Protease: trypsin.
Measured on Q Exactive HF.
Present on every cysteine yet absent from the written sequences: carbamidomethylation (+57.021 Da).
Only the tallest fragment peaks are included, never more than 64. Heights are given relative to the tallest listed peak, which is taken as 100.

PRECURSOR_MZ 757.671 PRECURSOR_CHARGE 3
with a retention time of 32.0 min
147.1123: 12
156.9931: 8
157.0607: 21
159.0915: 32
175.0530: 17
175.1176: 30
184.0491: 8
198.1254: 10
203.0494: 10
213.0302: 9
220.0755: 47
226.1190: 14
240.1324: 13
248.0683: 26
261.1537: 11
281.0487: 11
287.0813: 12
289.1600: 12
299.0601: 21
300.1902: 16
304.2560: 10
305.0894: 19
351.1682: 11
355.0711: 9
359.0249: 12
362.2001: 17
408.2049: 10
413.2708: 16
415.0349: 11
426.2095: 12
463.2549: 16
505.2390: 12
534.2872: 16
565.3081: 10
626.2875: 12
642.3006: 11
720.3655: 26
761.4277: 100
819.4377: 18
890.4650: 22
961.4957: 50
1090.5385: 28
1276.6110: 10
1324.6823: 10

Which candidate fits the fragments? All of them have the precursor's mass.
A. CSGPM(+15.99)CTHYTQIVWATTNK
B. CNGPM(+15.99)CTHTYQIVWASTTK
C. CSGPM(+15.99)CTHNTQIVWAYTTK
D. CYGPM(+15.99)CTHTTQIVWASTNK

The answer is A.

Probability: 99%
Peak identities: 147.1123 is y(1), 159.0915 is imm. W, 220.0755 is a(2), 248.0683 is b(2), 261.1537 is y(2), 287.0813 is b(3)-H2O, 305.0894 is b(3), 362.2001 is y(3), 463.2549 is y(4), 534.2872 is y(5), 720.3655 is y(6), 819.4377 is y(7), 1324.6823 is y(11)